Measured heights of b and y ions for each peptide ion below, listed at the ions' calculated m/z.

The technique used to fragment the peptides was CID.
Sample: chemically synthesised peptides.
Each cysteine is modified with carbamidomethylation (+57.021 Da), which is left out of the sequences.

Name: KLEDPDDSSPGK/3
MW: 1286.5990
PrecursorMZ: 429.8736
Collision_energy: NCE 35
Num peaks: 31
147.113 2 y1
151.097 5 y3^2
186.118 1 b3^2
194.613 3 y4^2
204.134 3 y2
238.129 7 y5^2
242.186 9 b2
292.158 6 b5^2
295.643 40 y6^2
301.187 81 y3
349.671 100 b6^2
353.156 4 y7^2
371.229 53 b3
388.219 77 y4
401.682 19 y8^2
407.185 93 b7^2
450.701 64 b8^2
459.196 18 y9^2
475.251 68 y5
486.256 77 b4
494.217 23 b9^2
523.717 5 y10^2
571.254 10 b11^2
580.259 4 y11^2
583.309 10 b5
590.278 85 y6
698.336 34 b6
705.305 4 y7
813.362 7 b7
900.395 1 b8
987.427 1 b9

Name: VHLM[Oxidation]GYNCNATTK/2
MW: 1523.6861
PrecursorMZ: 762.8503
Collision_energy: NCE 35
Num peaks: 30
237.135 30 b2
248.160 3 y2
349.208 8 y3
350.219 35 b3
416.195 3 b7^2
420.245 4 y4
486.216 14 y8^2
496.210 1 b8^2
497.254 14 b4
534.288 4 y5
553.231 1 b9^2
554.276 8 b5
588.245 10 y10^2
588.750 10 b10^2
639.274 4 b11^2
644.787 29 y11^2
694.319 11 y6
713.316 100 y12^2
717.339 23 b6
808.362 26 y7
831.382 9 b7
971.425 12 y8
991.412 4 b8
1028.447 63 y9
1105.455 7 b9
1175.482 56 y10
1176.492 37 b10
1277.540 6 b11
1288.566 90 y11
1378.588 4 b12

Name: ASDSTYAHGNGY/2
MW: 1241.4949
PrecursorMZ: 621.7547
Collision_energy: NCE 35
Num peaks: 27
182.081 9 y1
239.103 34 y2
274.103 18 b3
353.146 3 y3
361.135 23 b4
391.167 3 y7^2
410.167 5 y4
417.175 3 b8^2
441.691 3 y8^2
462.183 24 b5
502.707 10 b10^2
531.218 61 b11^2
542.720 24 y10^2
547.226 40 y5
586.236 34 y11^2
618.263 1 y6
625.246 5 b6
696.284 14 b7
781.326 100 y7
833.342 26 b8
882.374 47 y8
890.364 6 b9
969.406 43 y9
1004.407 61 b10
1061.428 34 b11
1084.433 36 y10
1171.465 2 y11

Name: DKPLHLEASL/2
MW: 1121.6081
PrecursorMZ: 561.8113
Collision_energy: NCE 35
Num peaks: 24
219.134 15 y2
244.129 10 b2
290.171 5 y3
296.166 1 b5^2
335.182 1 y6^2
341.182 1 b3
352.708 1 b6^2
417.229 6 b7^2
419.214 6 y4
440.250 2 y8^2
452.748 25 b8^2
454.266 8 b4
496.264 60 b9^2
504.298 48 y9^2
532.298 13 y5
591.325 22 b5
669.357 23 y6
704.409 19 b6
782.441 2 y7
833.452 22 b7
879.493 100 y8
904.489 29 b8
991.521 8 b9
1007.588 1 y9

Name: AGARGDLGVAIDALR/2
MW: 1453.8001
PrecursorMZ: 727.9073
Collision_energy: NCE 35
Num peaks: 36
288.203 2 y2
321.172 1 b7^2
349.683 1 b8^2
356.204 6 b4
359.240 53 y3
379.232 1 y7^2
399.217 2 b9^2
413.226 2 b5
434.735 3 b10^2
464.285 1 y9^2
474.267 6 y4
491.277 1 b11^2
528.253 53 b6
548.791 4 b12^2
550.309 1 y11^2
584.309 2 b13^2
587.351 6 y5
628.359 4 y12^2
641.337 7 b7
658.388 18 y6
692.389 4 y14^2
698.358 9 b8
757.457 6 y7
797.426 15 b9
814.478 24 y8
868.464 14 b10
927.562 66 y9
981.548 10 b11
1042.589 5 y10
1096.575 100 b12
1099.611 22 y11
1167.612 10 b13
1255.712 1 y12
1280.696 16 b14
1326.749 1 y13
1383.770 1 y14